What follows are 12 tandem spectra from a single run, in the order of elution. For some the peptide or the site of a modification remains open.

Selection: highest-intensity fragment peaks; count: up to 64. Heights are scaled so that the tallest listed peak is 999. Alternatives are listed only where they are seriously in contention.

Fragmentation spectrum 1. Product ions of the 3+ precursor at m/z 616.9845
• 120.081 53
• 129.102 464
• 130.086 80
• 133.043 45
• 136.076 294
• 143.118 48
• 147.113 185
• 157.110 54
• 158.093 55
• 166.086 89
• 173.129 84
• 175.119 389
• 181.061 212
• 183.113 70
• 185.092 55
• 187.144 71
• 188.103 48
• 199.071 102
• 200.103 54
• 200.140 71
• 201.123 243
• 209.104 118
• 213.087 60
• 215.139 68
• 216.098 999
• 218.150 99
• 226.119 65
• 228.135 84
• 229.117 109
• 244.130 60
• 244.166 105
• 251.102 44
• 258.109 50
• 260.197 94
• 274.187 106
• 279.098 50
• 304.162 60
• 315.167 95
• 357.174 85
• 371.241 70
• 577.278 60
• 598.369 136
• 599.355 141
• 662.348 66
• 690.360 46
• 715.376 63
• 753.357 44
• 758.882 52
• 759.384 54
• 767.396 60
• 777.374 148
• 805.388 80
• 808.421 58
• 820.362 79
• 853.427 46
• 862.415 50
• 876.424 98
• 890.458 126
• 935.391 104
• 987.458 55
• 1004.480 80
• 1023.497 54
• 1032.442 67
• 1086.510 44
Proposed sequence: SQVTIEYDDNRRPVR as its M+1 isotope, 65%
Fragment ions: 136.076: imm. Y, 157.110: y1-18, 158.093: y1-17, 175.119: y1, 188.103: a2, 199.071: b2-17, 216.098: b2, 274.187: y2, 315.167: b3, 371.241: y3, 758.882: y12-17(2+), 759.384: y12-17(2+) 13C, 767.396: y12(2+), 808.421: y13-17(2+)

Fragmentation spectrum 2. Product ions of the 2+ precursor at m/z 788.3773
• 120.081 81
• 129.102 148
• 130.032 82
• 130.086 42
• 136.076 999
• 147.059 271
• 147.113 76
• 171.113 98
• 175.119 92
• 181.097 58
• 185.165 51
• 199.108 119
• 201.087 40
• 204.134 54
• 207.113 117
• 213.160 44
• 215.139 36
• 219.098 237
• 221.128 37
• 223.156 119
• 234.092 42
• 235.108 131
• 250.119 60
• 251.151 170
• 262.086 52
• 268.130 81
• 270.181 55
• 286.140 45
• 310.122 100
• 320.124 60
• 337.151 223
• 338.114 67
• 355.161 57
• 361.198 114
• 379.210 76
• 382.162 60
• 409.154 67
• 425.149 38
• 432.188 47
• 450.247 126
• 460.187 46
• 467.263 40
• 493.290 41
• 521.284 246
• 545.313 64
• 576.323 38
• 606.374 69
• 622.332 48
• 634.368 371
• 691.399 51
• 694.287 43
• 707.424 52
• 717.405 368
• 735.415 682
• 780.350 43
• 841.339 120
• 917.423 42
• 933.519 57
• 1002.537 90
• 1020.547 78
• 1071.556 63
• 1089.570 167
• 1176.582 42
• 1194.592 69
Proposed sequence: HIQAALTPTSC(pam)YAE, 90%
Protein: Joining chain of multimeric IgA and IgM (JCHAIN, E1BY93); Protein positions: 145-158; Taxon: Gallus gallus; Residues the ladder does not order: H1-I2, P8-T9, A13-E14
Fragment ions: 136.076: imm. Y, 171.113: internal TP-28, 181.097: internal TP-18, 199.108: internal TP, 201.087: y2-18, 207.113: internal YA-28, 215.139: internal LT, 219.098: y2, 223.156: a2, 234.092: internal SC(pam)-28, 235.108: internal YA, 251.151: b2, 262.086: internal SC(pam), 268.130: internal PTS-18, 286.140: internal PTS, 361.198: b3-18, 379.210: b3, 382.162: y3, 409.154: internal C(pam)YA, 425.149: internal SC(pam)Y, 450.247: b4, 460.187: internal PTSC(pam), 467.263: b9(2+), 493.290: a5, 521.284: b5, 606.374: a6, 634.368: b6, 694.287: internal PTSC(pam)YA, 707.424: a7, 717.405: b7-18, 735.415: b7, 841.339: y7, 933.519: b9, 1002.537: b10-18, 1020.547: b10, 1176.582: b11-18, 1194.592: b11

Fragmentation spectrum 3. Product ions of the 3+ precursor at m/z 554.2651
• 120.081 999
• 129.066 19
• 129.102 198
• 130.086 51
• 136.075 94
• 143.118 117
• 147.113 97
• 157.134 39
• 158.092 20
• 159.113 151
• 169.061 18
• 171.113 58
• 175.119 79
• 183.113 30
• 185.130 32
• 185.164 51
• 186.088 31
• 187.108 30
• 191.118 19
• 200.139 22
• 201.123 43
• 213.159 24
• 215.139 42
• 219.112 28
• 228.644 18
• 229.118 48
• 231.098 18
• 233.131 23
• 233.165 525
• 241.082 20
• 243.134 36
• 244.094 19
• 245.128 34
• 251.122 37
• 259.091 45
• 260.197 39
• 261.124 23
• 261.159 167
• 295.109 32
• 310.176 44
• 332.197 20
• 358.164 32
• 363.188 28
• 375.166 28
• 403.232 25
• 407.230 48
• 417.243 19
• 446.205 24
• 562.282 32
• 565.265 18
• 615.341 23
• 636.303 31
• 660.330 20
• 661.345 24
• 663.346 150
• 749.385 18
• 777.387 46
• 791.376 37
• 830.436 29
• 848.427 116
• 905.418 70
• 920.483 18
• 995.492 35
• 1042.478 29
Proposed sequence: FIEEVHNMNEIER as its M+1 isotope, 90%
Residues the ladder does not order: F1-I2, E3-V5, N9-E10, I11-E12
Fragment ions: 120.081: imm. F, 158.092: y1-17, 175.119: y1, 201.123: internal EV-28, 215.139: internal IE-28, 229.118: internal EV, 231.098: internal EE-28, 233.165: a2, 241.082: internal EE-18, 243.134: internal IE, 244.094: internal NE, 259.091: internal EE, 261.159: b2, 358.164: internal EEV, 417.243: y3, 660.330: y5, 791.376: y6, 905.418: y7, 1042.478: y8

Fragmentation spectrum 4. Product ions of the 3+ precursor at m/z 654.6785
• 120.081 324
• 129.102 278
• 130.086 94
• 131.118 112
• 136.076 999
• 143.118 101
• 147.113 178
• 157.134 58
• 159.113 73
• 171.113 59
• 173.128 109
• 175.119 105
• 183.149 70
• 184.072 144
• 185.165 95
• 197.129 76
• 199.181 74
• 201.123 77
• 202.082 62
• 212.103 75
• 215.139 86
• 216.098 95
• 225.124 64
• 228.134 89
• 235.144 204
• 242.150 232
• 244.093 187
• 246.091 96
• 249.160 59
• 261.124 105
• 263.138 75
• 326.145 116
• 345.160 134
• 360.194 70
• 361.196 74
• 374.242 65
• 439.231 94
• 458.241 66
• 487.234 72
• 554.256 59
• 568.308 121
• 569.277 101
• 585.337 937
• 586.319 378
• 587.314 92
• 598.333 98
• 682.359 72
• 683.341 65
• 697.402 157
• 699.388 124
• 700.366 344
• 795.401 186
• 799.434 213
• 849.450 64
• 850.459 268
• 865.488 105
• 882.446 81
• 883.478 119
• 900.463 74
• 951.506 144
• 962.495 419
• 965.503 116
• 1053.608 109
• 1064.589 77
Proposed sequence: LQMNVINSVYVDPNNLK as its M+1 isotope, 99%
Protein: alpha-glucosidase (SI, A0A8V0X7U5); Protein positions: 839-855; Taxon: Gallus gallus; Residues the ladder does not order: L1-Q2, M3-N4, V5-I6, N7-S8, P13-N14, N15-L16
Fragment ions: 129.102: y1-18, 130.086: y1-17, 136.076: imm. Y, 147.113: y1, 184.072: internal NS-18, 202.082: internal NS, 212.103: internal PN, 225.124: b2-17, 228.134: internal IN, 235.144: internal VY-28, 242.150: b2, 246.091: internal MN, 263.138: internal VY, 326.145: internal PNN, 345.160: internal MNV, 374.242: y3, 439.231: internal PNNL, 458.241: internal MNVI, 487.234: b4, 568.308: y5-17, 569.277: b5-17, 585.337: y5, 682.359: b6-17, 683.341: y6-17, 699.388: b6, 700.366: y6, 799.434: y7, 882.446: b8-18, 900.463: b8, 962.495: y8

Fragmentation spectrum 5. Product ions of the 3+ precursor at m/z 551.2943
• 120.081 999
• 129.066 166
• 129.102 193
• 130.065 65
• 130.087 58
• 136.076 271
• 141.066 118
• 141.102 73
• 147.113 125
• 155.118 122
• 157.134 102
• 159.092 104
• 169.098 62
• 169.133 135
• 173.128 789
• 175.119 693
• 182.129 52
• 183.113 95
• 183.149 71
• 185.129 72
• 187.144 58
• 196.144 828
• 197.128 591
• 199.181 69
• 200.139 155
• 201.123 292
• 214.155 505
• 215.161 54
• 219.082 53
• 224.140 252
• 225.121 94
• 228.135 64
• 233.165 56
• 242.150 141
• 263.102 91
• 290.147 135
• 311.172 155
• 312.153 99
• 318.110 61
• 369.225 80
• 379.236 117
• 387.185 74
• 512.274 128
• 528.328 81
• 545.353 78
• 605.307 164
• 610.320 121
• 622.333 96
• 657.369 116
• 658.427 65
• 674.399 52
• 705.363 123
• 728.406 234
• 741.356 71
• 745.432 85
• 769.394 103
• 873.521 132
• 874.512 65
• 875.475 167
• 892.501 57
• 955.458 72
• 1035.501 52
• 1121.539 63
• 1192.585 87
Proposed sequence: QLSIADMFAETIRR as its M+1 isotope, 99%
Residues the ladder does not order: Q1-L2, S3-I4, A5-D6, T11-R13
Fragment ions: 120.081: imm. F, 157.134: internal IA-28, 173.128: internal LS-28, 175.119: y1, 183.113: internal LS-18, 185.129: internal IA, 201.123: internal LS, 214.155: a2, 224.140: b2-18, 225.121: b2-17, 242.150: b2, 311.172: b3-18, 312.153: b3-17, 318.110: internal ADM, 387.185: internal SIAD, 512.274: y8(2+), 528.328: y4-17, 545.353: y4, 605.307: y10(2+), 610.320: b6-18, 657.369: y5-17, 674.399: y5, 705.363: y12(2+), 728.406: y6-17, 741.356: b7-18, 745.432: y6, 875.475: y7-17, 892.501: y7, 1121.539: y9-17, 1192.585: y10-17

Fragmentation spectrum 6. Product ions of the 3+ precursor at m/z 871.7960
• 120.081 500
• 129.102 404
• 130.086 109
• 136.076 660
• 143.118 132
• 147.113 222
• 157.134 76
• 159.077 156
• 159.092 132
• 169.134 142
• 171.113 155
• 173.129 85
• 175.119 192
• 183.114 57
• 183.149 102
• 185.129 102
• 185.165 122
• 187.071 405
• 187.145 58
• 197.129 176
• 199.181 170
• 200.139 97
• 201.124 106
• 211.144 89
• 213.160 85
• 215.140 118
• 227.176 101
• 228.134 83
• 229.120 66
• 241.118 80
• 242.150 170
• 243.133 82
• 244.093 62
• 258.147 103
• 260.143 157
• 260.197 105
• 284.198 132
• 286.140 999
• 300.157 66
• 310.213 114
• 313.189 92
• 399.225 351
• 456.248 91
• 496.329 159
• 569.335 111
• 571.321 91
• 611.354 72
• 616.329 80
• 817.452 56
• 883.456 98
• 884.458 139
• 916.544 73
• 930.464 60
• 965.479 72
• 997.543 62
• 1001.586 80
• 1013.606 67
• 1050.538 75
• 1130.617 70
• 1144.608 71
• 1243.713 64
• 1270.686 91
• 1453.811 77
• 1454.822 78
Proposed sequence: DAVIIGIAAADDNELEKYVDHVIK as its M+2 isotope, 99%
Residues the ladder does not order: D1-A2, A8-E14, K17-V19, H21-V22
Fragment ions: 129.102: y1-18, 130.086: y1-17, 136.076: imm. Y, 143.118: internal AV-28, 147.113: y1, 157.134: internal IA-28, 159.077: a2, 171.113: internal AV, 185.129: internal IA, 185.165: internal VI-28, 187.071: b2, 199.181: internal II-28, 213.160: internal VI, 215.140: internal EL-28, 227.176: internal II, 242.150: internal GIA, 243.133: internal EL, 244.093: internal NE, 258.147: a3, 260.197: y2, 284.198: internal AVI, 286.140: b3, 313.189: internal GIAA, 399.225: b4, 496.329: y4, 569.335: b6, 611.354: y5, 965.479: y17(2+), 1001.586: y8, 1050.538: y19(2+), 1130.617: y9, 1243.713: y10

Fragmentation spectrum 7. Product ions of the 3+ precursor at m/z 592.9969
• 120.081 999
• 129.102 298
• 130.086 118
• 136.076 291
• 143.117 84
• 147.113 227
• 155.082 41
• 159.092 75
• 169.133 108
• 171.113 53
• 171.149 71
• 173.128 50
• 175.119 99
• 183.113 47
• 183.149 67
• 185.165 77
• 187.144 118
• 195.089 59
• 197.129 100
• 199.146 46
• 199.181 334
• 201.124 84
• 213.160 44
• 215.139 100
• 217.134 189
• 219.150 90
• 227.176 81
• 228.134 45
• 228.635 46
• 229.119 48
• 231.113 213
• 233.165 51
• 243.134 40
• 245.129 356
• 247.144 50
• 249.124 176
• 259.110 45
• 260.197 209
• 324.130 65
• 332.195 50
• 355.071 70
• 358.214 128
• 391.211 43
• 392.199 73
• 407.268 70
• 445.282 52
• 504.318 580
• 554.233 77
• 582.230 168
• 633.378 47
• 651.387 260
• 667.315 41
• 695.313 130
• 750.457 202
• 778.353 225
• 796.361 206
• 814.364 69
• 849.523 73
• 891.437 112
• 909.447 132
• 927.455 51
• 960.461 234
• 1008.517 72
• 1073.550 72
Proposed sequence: EFEGHLTLVVFPFLK as its M+1 isotope, 99%
Residues the ladder does not order: E1-L8
Fragment ions: 120.081: imm. F, 129.102: y1-18, 130.086: y1-17, 147.113: y1, 171.149: internal VV-28, 185.165: internal LV-28, 187.144: internal LT-28, 195.089: internal GH, 197.129: internal LT-18, 199.146: internal VV, 213.160: internal LV, 215.139: internal LT, 217.134: internal FP-28, 219.150: internal VF-28, 245.129: internal FP, 247.144: internal VF, 249.124: a2, 259.110: b2-18, 260.197: y2, 324.130: internal EGH, 358.214: internal PFL, 392.199: internal FPF, 407.268: y3, 504.318: y4, 582.230: b5-18, 651.387: y5, 695.313: b6-18, 750.457: y6, 796.361: b7-18, 849.523: y7, 909.447: b8-18, 927.455: b8, 1008.517: b9-18

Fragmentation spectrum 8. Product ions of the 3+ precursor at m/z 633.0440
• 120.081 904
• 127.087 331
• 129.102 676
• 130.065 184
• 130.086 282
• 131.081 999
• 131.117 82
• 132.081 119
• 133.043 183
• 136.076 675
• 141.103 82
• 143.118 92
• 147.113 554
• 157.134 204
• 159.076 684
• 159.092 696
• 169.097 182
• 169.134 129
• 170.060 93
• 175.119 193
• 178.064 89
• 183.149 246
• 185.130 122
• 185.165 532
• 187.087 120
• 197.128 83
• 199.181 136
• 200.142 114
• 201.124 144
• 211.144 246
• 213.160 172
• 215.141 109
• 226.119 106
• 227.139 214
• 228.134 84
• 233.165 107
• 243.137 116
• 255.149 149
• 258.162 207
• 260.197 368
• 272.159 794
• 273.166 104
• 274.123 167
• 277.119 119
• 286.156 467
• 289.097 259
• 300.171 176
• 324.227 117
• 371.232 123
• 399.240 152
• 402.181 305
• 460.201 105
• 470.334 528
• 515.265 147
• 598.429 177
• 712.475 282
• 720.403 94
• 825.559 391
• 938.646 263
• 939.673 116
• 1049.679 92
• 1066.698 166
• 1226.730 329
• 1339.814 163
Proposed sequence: SAIVWLC(cam)QLLNKPILK as its M+1 isotope, 99%
Residues the ladder does not order: S1-A2, P13-I14
Fragment ions: 129.102: y1-18, 130.086: y1-17, 131.081: a2, 133.043: imm. C(cam), 147.113: y1, 157.134: internal AI-28, 159.076: b2, 159.092: imm. W, 183.149: internal PI-28, 185.130: internal AI, 185.165: internal IV-28, 211.144: internal PI, 213.160: internal IV, 228.134: internal LN, 258.162: internal VW-28, 260.197: y2, 272.159: b3, 274.123: internal LC(cam), 286.156: internal VW, 289.097: internal C(cam)Q, 300.171: internal WL, 324.227: internal PIL, 371.232: b4, 399.240: internal IVW, 402.181: internal LC(cam)Q, 460.201: internal WLC(cam), 470.334: y4, 515.265: internal LC(cam)QL, 598.429: y5, 712.475: y6, 825.559: y7, 938.646: y8, 1049.679: y9-17, 1066.698: y9, 1226.730: y10, 1339.814: y11

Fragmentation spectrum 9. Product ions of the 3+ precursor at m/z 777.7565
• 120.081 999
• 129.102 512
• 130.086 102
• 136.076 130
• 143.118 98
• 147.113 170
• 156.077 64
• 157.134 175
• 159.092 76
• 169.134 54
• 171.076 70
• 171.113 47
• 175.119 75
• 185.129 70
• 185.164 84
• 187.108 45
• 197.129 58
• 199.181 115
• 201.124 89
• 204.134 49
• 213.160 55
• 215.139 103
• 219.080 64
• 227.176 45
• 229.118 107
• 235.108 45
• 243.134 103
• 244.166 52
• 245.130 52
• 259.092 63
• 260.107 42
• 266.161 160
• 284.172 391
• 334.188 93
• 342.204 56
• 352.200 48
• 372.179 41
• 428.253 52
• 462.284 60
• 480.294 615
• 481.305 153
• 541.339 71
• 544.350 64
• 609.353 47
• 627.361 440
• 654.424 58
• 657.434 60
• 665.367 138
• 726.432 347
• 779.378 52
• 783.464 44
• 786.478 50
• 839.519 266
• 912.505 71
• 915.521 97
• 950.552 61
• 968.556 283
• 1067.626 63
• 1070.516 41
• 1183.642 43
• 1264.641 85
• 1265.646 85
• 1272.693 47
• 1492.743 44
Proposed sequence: ALKDIIEEFSDVEIVFPVHK as its M+3 isotope, 99%
Residues the ladder does not order: A1-L2, K3-D4, F9-D11, P17-V18
Fragment ions: 120.081: imm. F, 129.102: y1-18, 130.086: y1-17, 147.113: y1, 157.134: a2, 169.134: internal PV-28, 185.129: b2, 185.164: internal IV-28, 197.129: internal PV, 199.181: internal II-28, 201.124: internal DI-28, 213.160: internal IV, 215.139: internal IE-28, 227.176: internal II, 229.118: internal DI, 235.108: internal FS, 243.134: internal IE, 245.130: internal FP, 259.092: internal EE, 266.161: y2-18, 284.172: y2, 334.188: internal PVH, 342.204: internal DII, 372.179: internal IEE, 428.253: b4, 462.284: y4-18, 480.294: y4, 541.339: b5, 627.361: y5, 654.424: b6, 726.432: y6, 783.464: b7, 839.519: y7, 912.505: b8, 950.552: y8-18, 968.556: y8, 1067.626: y9

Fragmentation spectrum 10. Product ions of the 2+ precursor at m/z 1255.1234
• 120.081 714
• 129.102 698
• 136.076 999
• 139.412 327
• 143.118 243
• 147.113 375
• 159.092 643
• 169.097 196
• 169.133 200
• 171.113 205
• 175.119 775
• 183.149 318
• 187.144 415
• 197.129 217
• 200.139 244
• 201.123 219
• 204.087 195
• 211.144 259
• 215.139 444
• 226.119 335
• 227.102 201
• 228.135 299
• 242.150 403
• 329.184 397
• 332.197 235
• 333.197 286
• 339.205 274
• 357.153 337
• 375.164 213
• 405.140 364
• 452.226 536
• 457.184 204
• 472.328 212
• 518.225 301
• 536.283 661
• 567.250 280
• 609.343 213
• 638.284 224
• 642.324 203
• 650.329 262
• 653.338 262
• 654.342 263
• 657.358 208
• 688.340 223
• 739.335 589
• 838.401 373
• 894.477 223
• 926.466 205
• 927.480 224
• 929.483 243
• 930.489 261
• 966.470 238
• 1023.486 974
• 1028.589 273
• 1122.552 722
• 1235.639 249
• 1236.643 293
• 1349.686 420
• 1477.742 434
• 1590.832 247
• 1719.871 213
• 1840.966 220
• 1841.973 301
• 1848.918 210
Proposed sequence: TSWLTAEEIQNIVGQVTADYNR as its M+1 isotope, 99%
Protein: IQ motif containing GTPase activating protein 2 (IQGAP2, A0A8V0Y7K9); Protein positions: 715-736; Taxon: Gallus gallus; Residues the ladder does not order: T1-W3, L4-A6, Y20-N21
Fragment ions: 136.076: imm. Y, 159.092: imm. W, 175.119: y1, 187.144: internal LT-28, 197.129: internal LT-18, 200.139: internal NI-28, 201.123: internal VT, 215.139: internal LT, 228.135: internal NI, 242.150: internal IQ, 329.184: internal QVT, 357.153: b3-18, 375.164: b3, 452.226: y3, 567.250: y4, 638.284: y5, 642.324: b6-18, 739.335: y6, 838.401: y7, 966.470: y8, 1023.486: y9, 1122.552: y10, 1235.639: y11, 1236.643: y11 13C, 1349.686: y12, 1477.742: y13, 1590.832: y14, 1719.871: y15, 1848.918: y16

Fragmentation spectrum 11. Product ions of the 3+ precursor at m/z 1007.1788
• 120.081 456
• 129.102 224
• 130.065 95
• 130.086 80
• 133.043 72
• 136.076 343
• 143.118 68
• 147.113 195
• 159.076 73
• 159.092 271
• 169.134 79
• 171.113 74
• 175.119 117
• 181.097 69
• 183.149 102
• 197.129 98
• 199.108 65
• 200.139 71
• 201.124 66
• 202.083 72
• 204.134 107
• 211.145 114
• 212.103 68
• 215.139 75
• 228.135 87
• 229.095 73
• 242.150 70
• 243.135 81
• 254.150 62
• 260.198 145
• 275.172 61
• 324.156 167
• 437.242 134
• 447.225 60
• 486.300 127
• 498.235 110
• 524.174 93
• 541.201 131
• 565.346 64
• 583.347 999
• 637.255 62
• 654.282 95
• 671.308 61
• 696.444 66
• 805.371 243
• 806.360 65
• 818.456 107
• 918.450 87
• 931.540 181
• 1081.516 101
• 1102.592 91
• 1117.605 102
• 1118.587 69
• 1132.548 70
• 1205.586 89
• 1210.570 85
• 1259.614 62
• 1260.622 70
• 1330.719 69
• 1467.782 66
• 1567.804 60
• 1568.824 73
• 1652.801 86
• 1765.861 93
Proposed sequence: ASNNGNIIDFALGYTHN(deam)IFMQLPPEIK as its M+1 isotope, 55% / ASNNGNIIDFALGYTHNIFMQLPPEIK as its M+2 isotope, 35%
The 1 Da shift has two readings: isotope or deamidation.
Fragment ions, taking the likeliest candidate: 120.081: imm. F, 129.102: y1-18, 130.086: y1-17, 136.076: imm. Y, 147.113: y1, 159.076: b2, 242.150: internal ALG, 260.198: y2, 324.156: internal PPE, 437.242: internal LPPE, 447.225: internal IDFA, 486.300: y4, 541.201: b6-17, 583.347: y5, 654.282: b7-17, 671.308: b7, 1102.592: y9, 1330.719: y11, 1467.782: y12, 1568.824: y13

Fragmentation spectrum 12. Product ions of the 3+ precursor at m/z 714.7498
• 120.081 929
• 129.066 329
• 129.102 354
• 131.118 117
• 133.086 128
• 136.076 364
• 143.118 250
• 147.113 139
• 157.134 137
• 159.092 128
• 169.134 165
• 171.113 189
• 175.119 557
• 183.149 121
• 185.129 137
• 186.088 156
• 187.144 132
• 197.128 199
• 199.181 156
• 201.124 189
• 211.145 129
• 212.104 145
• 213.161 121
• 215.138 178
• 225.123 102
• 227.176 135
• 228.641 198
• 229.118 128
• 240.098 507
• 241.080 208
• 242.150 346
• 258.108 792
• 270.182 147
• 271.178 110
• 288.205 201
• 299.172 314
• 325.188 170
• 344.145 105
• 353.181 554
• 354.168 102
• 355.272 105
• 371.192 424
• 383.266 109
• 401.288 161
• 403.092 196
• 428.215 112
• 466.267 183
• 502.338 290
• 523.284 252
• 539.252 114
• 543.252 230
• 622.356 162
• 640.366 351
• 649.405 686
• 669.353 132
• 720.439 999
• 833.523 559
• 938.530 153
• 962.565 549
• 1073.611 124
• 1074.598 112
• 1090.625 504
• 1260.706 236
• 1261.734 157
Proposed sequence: EQLLGVIQGLQELAFTLIR as its M+1 isotope, 99%
Residues the ladder does not order: E1-Q2, L4-V6, I7-G9
Fragment ions: 120.081: imm. F, 143.118: internal LG-28, 157.134: internal LA-28, 171.113: internal LG, 175.119: y1, 185.129: internal LA, 186.088: internal QG, 187.144: internal TL-28, 197.128: internal TL-18, 199.181: internal LL-28, 213.161: internal VI, 215.138: internal TL, 227.176: internal LL, 240.098: b2-18, 241.080: b2-17, 242.150: internal QL, 258.108: b2, 270.182: internal LGV, 271.178: y2-17, 288.205: y2, 299.172: internal IQG, 353.181: b3-18, 354.168: b3-17, 371.192: b3, 383.266: internal LLGV, 401.288: y3, 428.215: internal GLQE, 466.267: b4-18, 502.338: y4, 523.284: b5-18, 622.356: b6-18, 640.366: b6, 649.405: y5, 720.439: y6, 833.523: y7, 938.530: b9, 962.565: y8, 1090.625: y9

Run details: Digestion of the proteins employed trypsin. The measurements used Q Exactive HF as the mass spectrometer and HCD for fragmentation.